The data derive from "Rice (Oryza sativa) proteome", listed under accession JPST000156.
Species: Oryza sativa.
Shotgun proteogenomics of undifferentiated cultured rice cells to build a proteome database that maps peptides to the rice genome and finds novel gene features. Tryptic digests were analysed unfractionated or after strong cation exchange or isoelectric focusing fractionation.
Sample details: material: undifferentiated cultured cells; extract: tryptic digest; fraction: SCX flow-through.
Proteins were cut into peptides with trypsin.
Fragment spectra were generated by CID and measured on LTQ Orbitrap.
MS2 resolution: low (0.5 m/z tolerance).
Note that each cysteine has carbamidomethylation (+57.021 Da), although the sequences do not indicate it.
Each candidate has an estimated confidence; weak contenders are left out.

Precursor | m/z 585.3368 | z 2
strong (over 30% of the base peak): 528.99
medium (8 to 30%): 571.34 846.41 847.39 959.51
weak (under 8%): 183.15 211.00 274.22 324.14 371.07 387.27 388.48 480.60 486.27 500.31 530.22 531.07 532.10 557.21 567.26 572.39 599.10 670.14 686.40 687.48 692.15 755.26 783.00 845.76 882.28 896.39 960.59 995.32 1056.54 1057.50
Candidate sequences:
1. IPLCDALIVR | high
Error: -4.1 ppm
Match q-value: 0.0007
Neutral mass: 1168.659 Da
Order not fixed by the main ion series: V9-R10
Assignments: 183.15 = a2, 211.00 = b2, 274.22 = y2, 324.14 = b3, 387.27 = y3, 500.31 = y4, 528.99 = y9 2+, 571.34 = y5, 572.39 = y5 13C, 599.10 = b5, 686.40 = y6, 687.48 = y6 13C, 846.41 = y7, 847.39 = y7 13C, 959.51 = y8, 960.59 = y8 13C, 1056.54 = y9, 1057.50 = y9 13C